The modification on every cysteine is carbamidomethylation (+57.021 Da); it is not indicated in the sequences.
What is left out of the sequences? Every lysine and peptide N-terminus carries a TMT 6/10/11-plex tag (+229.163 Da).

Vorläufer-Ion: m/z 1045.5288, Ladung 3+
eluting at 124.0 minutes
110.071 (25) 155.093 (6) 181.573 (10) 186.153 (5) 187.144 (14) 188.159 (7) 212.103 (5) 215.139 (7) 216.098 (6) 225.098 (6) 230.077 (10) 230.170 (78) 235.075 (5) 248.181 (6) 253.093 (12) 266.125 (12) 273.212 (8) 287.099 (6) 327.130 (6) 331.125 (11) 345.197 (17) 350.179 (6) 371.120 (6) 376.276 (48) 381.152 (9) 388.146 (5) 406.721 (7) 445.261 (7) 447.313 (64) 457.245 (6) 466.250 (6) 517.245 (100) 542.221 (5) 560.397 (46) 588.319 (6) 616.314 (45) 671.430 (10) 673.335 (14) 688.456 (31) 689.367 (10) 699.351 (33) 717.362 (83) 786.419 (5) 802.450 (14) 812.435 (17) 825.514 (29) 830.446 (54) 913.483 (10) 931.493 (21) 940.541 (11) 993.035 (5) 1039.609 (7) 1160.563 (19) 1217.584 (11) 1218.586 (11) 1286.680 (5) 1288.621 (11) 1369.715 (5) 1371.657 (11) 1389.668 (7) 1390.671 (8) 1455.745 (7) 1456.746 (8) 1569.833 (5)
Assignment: DGDVTITNDGATILSMM[Oxidation]DVDHQIAK
Conf.: toss-up, 50%
Other possibilities: DGDVTITNDGATILSM[Oxidation]MDVDHQIAK, toss-up, 50%
The peaks do not settle the modification site.
Protein match: T-complex protein 1 subunit epsilon (Cct5, P80316) | Position in protein: 65-89 | Protein's organism: Mus musculus
Peaks accounted for (first sequence):
  110.071 H immonium
  187.144 int TI-28
  215.139 int TI
  216.098 int TN
  225.098 int DH-28
  230.077 int ND
  230.170 tag ion
  253.093 int DH
  266.125 int HQ
  287.099 int NDG
  331.125 int TND
  345.197 b1
  376.276 y1
  381.152 int DHQ
  388.146 int TNDG
  447.313 y2
  517.245 b3
  560.397 y3
  588.319 a4
  616.314 b4
  671.430 y4-17
  688.456 y4
  689.367 a5
  699.351 b5-18
  717.362 b5
  802.450 a6
  812.435 b6-18
  825.514 y5
  830.446 b6
  913.483 b7-18
  931.493 b7
  940.541 y6
  1039.609 y7
  1160.563 b9
  1217.584 b10
  1218.586 b10 iso1
  1288.621 b11
  1371.657 b12-18
  1389.668 b12
  1390.671 b12 iso1
  1455.745 y11-64
  1456.746 y11-64 iso1

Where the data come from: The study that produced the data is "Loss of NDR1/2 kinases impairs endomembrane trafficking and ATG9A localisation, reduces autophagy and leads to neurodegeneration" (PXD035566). Sample from Mus musculus. Experimental condition: strain: C57BL/6J background; material: hippocampus; time: postnatal day 20; extract: total proteome (phospho-enrichment flow-through), high-pH reversed-phase fraction; tmt mix: 5 control and 5 Ndr1/2 double knockout hippocampi; fraction: high-pH fraction 4. The proteins had been digested by trypsin. Precursors were fragmented using HCD; instrument: Orbitrap Eclipse.